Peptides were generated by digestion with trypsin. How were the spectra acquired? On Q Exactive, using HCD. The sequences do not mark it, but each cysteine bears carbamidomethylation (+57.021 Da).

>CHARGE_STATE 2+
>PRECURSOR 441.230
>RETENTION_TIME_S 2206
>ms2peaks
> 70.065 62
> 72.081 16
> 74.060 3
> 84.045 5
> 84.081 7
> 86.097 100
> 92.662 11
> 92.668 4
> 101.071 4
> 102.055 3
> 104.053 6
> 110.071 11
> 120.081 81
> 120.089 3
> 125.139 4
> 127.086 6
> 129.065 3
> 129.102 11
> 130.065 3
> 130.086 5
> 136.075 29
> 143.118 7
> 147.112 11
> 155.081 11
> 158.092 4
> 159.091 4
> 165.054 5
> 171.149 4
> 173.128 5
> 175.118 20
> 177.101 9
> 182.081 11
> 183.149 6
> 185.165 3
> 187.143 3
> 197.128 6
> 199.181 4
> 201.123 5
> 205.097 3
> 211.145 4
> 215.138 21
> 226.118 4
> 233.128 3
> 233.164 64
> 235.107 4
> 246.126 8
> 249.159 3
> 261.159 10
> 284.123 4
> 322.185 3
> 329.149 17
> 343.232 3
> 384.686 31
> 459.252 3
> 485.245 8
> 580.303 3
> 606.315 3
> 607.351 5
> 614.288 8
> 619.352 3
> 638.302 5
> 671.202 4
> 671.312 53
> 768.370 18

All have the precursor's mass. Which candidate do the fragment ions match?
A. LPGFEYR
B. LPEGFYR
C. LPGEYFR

Result: C, LPGEYFR.

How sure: confident
Annotated peaks: 70.065: imm(P), 84.045: imm(E-H2O), 86.097: imm(L/I), 102.055: imm(E), 120.081: imm(F), 127.086: internal PG-CO, 136.075: imm(Y), 155.081: internal PG, 158.092: y1-NH3, 175.118: y1, 183.149: a2, 211.145: b2, 284.123: internal PGE, 322.185: y2, 384.686: y6(2+), 485.245: y3, 614.288: y4, 671.312: y5, 768.370: y6